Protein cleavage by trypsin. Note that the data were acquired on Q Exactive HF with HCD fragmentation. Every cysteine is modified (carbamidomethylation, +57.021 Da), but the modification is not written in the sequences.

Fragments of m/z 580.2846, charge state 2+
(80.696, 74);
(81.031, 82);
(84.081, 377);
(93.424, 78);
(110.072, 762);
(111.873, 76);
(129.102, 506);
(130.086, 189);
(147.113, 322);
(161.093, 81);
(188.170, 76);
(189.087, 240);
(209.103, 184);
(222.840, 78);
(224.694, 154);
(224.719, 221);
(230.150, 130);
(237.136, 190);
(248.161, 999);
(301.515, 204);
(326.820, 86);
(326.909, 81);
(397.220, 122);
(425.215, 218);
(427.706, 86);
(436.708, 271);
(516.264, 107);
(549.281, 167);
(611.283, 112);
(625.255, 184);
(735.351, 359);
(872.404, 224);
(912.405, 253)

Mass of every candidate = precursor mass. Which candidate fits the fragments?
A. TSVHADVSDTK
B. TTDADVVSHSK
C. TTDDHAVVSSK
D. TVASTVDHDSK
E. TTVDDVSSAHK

A. Number of matched b and y ions: 10 for A, 1 for B, 1 for C, 1 for D and 1 for E.

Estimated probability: 0.99
Fragment ions: y_2 = 248.16, immonium H = 110.07, y_1-H2O = 129.10, immonium K-NH3 = 84.08, y_7 = 735.35, y_1 = 147.11, y_8 2+ = 436.71, b_9 = 912.41, b_2 = 189.09, y_8 = 872.40, b_4 = 425.22, internal VH = 237.14, y_1-NH3 = 130.09, internal HA = 209.10, y_5 = 549.28, y_2-H2O = 230.15, a_4 = 397.22, b_6 = 611.28, y_8-H2O 2+ = 427.71, a_2 = 161.09